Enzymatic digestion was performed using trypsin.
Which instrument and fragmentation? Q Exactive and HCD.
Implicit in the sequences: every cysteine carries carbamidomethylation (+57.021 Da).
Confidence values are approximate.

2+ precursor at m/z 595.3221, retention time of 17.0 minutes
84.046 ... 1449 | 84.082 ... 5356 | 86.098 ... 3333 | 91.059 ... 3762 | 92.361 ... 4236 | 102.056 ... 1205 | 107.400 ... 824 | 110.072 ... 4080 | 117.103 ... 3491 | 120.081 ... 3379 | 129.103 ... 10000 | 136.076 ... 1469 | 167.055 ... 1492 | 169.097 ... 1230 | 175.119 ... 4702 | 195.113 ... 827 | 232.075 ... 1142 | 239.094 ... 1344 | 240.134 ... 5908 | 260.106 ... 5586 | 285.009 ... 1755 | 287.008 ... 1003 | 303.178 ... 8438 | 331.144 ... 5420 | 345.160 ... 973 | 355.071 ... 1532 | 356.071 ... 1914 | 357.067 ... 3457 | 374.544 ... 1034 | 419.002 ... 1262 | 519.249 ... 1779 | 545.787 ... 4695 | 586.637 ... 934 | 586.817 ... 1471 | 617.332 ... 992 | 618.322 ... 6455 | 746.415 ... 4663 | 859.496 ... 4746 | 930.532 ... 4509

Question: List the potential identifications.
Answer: VCALKVTDGAR
Confidence in the match: 99%

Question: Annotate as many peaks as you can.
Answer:
y1: 175.119
y3: 303.178
y5: 519.249
y6: 618.322
y7: 746.415
y8: 859.496
y9: 930.532
y10^2: 545.787
b2: 260.106
b3: 331.144
int(CA): 232.075
int(CAL): 345.160
imm. K-NH3: 84.082
imm. L/I: 86.098

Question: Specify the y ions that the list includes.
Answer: y1, y3, y5, y6, y7, y8, y9 and y10.

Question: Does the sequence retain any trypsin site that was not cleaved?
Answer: 1 found, after K5.

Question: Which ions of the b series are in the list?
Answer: b2 and b3.

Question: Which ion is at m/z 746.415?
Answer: m/z: 746.415 | Ion: y7 | Description: the last 7 residues (KVTDGAR), charge 1+